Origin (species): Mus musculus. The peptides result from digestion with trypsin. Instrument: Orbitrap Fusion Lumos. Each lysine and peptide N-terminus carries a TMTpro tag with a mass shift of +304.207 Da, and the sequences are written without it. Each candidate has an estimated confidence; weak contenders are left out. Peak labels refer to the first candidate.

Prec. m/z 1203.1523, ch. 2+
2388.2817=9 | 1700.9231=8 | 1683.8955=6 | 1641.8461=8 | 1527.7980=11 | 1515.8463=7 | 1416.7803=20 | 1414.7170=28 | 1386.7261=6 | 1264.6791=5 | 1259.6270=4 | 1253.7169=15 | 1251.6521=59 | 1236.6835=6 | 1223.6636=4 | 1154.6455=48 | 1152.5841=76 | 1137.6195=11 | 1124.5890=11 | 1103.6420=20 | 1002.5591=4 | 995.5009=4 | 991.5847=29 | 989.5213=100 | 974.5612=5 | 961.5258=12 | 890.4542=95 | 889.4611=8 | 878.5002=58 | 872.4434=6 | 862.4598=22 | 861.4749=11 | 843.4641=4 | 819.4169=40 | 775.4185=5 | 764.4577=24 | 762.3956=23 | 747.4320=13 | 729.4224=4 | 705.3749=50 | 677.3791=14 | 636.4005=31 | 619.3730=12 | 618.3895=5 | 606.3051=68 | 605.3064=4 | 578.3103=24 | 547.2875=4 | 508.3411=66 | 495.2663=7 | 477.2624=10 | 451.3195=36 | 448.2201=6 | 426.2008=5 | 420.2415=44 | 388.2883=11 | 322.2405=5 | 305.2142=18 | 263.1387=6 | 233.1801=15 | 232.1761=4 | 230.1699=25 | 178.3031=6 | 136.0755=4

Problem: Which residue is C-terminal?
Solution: K = lysine.

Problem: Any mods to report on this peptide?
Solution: The answer is no.

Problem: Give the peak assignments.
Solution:
136.0755 → imm. Y
263.1387 → internal VY
305.2142 → tag ion
420.2415 → b1
426.2008 → internal YVY
451.3195 → y1
477.2624 → b2
508.3411 → y2
578.3103 → a3
606.3051 → b3
618.3895 → y3-H2O
619.3730 → y3-NH3
636.4005 → y3
677.3791 → a4
705.3749 → b4
747.4320 → y4-NH3
762.3956 → b5
764.4577 → y4
819.4169 → b6
861.4749 → y5-NH3
862.4598 → a7
872.4434 → b7-H2O
878.5002 → y5
890.4542 → b7
961.5258 → a8
974.5612 → y6-NH3
989.5213 → b8
991.5847 → y6
1124.5890 → a9
1137.6195 → y7-NH3
1152.5841 → b9
1154.6455 → y7
1223.6636 → a10
1236.6835 → y8-NH3
1251.6521 → b10
1253.7169 → y8
1386.7261 → a11
1414.7170 → b11
1416.7803 → y9
1515.8463 → y10
1527.7980 → b12
1641.8461 → b13
1683.8955 → y13-NH3
1700.9231 → y13

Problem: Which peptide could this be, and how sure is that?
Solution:
1. DGEVGGAVYVYINQQGK: 0.99